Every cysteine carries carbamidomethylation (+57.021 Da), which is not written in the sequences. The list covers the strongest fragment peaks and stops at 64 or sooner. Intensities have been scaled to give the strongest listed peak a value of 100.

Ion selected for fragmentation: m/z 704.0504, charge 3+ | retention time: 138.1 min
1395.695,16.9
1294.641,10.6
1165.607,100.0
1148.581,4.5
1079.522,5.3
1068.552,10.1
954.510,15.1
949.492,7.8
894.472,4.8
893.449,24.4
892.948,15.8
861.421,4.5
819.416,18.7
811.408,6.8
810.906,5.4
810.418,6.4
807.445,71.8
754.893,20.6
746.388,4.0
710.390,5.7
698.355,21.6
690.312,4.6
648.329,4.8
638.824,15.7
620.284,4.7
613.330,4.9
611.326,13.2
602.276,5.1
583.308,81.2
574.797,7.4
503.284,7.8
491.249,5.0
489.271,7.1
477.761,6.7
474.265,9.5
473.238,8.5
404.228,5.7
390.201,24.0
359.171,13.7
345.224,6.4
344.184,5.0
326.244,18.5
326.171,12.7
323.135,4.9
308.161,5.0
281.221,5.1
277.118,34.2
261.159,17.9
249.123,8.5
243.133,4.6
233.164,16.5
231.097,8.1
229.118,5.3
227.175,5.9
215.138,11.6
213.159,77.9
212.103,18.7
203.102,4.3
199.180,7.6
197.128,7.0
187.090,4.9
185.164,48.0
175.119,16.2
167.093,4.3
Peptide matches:
* VLIFEITEPNFPVHEAVR	99%
Modifications: none
Formula: C99H152N24O27
Calculated mass: 2109.1259 Da
Precursor error: +1.7 ppm
Bonds covered: 15 of 17
Observed mass: 2109.129 Da
Order not shown by the fragments: V1-L2, A16-V17
Peaks accounted for: 175.119 y1 +R, 345.224 y3 +AV, 474.265 y4 +E, 611.326 y5 +H, 710.390 y6 +V, 807.445 y7 +P, 404.228 y7^2+, 954.510 y8 +F, 477.761 y8^2+, 1068.552 y9 +N, 1165.607 y10 +P, 583.308 y10^2+, 1294.641 y11 +E, 1395.695 y12 +T, 698.355 y12^2+, 754.893 y13^2+ +I, 819.416 y14^2+ +E, 892.948 y15^2+ +F, 949.492 y16^2+ +I, 213.159 b2 +VL, 326.244 b3 +I, 1148.581 y10-NH3, 574.797 y10-NH3^2+, 638.824 y11-H2O^2+, 746.388 y13-NH3^2+, 810.906 y14-NH3^2+, 810.418 b14-NH3^2+, 185.164 a2, 197.128 internal-PV, 199.180 internal-LI-CO, 203.102 internal-TE-CO, 212.103 internal-PN, 215.138 internal-IT, 227.175 internal-LI, 231.097 internal-TE, 233.164 internal-IF-CO, 243.133 internal-EI, 249.123 internal-FE-CO, 261.159 internal-IF, 277.118 internal-FE, 359.171 internal-PNF, 390.201 internal-IFE, 491.249 internal-FEIT, 503.284 internal-LIFE, 811.408 y14-NH3^2+ M+1, 893.449 y15^2+ M+1

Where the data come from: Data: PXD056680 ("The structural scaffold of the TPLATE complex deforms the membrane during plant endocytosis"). This one is from Arabidopsis thaliana. Digestion was done with trypsin.